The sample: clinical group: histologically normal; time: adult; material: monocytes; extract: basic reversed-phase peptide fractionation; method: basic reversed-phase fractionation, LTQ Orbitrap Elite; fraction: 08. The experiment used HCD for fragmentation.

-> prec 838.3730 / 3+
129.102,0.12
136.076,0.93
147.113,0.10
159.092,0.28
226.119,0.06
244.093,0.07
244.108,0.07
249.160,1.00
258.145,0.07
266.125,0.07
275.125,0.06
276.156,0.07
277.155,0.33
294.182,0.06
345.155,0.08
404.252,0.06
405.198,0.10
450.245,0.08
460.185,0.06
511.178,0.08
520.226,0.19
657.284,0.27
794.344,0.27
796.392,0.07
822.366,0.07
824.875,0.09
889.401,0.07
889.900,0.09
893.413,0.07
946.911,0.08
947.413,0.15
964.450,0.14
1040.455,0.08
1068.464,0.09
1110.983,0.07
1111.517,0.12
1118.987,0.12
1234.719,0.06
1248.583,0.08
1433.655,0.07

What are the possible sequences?
YLTGWDESQANHFAVHHDEEK
Confidence: near certain, 99%
Alternative assignments: none close

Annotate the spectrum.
[(249.160, "a2"), (136.076, "imm Y"), (277.155, "b2"), (159.092, "imm W"), (794.344, "y6"), (657.284, "y5"), (520.226, "y4"), (947.413, "y16++ isotope"), (964.450, "y8"), (129.102, "y1-H2O"), (1111.517, "y9"), (1118.987, "y19++"), (147.113, "y1"), (405.198, "y3"), (1068.464, "y18++"), (889.900, "y15++ isotope"), (824.875, "y14++"), (946.911, "y16++"), (511.178, "int. HDEE"), (1248.583, "y10"), (345.155, "int. TGW"), (1110.983, "b19-NH3++"), (889.401, "y15++"), (244.108, "int. GW"), (276.156, "y2"), (1433.655, "y12"), (893.413, "y7"), (258.145, "y2-H2O"), (275.125, "int. HH"), (460.185, "int. TGWD")]

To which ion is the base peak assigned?
The ion a2 gives the peak at m/z 249.160; it corresponds to the first 2 residues (YL), charge 1+, minus CO.